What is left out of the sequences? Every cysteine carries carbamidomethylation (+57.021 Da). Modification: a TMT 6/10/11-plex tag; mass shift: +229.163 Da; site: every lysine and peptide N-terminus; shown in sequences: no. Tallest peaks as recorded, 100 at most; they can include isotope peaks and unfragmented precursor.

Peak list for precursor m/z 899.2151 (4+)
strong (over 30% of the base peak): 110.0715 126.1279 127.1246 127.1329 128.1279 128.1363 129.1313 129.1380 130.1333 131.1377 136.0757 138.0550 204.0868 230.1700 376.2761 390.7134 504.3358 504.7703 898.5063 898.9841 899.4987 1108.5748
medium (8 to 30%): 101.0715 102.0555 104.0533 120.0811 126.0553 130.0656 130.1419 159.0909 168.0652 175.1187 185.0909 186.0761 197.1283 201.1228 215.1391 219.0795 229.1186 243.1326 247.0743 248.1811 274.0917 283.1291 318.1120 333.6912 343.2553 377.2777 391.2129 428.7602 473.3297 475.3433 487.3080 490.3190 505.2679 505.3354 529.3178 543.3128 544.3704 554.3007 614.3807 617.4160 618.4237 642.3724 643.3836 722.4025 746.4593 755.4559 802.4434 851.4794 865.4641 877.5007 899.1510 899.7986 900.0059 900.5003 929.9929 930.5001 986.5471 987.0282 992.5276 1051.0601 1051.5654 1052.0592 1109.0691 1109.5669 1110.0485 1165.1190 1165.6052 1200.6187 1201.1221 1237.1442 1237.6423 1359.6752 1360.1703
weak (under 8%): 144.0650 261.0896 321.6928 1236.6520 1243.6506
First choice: AGQGVLTEEEEKELEN(+0.98)LAAMDMELQK
Reliability: almost certain
Modified residues: deamidation on N16
Elemental formula: C145[13C]12H260N33[15N]3O54S2
Calculated mass: 3592.8461 Da
Cleavages seen: 17 of 25
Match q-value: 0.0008
Order taken from the database: A1-G4, T7-E10, E11-K12, A19-M20
Annotation: 101.07 imm. Q, 102.06 imm. E, 104.05 imm. M, 126.13 reporter ion, 127.12 reporter ion, 127.13 reporter ion, 128.13 reporter ion, 128.14 reporter ion, 129.13 reporter ion, 129.14 reporter ion, 130.13 reporter ion, 130.14 reporter ion, 131.14 reporter ion, 230.17 whole tag, 318.11 int. AMD, 376.28 y1, 377.28 y1 isotope, 487.31 y2-NH3, 504.34 y2, 505.34 y2 isotope, 543.31 b4, 614.38 a5, 617.42 y3, 618.42 y3 isotope, 642.37 b5, 746.46 y4, 755.46 b6, 865.46 b12^2, 877.50 y5, 929.99 b13^2, 930.50 b13^2 isotope, 986.55 b14^2, 992.53 y6, 1051.06 b15^2, 1051.57 b15^2 isotope, 1052.06 b15^2 2nd isotope, 1108.57 b16^2, 1109.07 b16^2 isotope, 1109.57 b16^2 2nd isotope, 1165.12 b17^2, 1200.62 b18^2, 1201.12 b18^2 isotope, 1243.65 b10

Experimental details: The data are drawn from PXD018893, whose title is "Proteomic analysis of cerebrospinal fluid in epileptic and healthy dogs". The sample was prepared from Canis lupus familiaris. The sample: material: cerebrospinal fluid. The digestion used trypsin. Measured on Q Exactive Plus.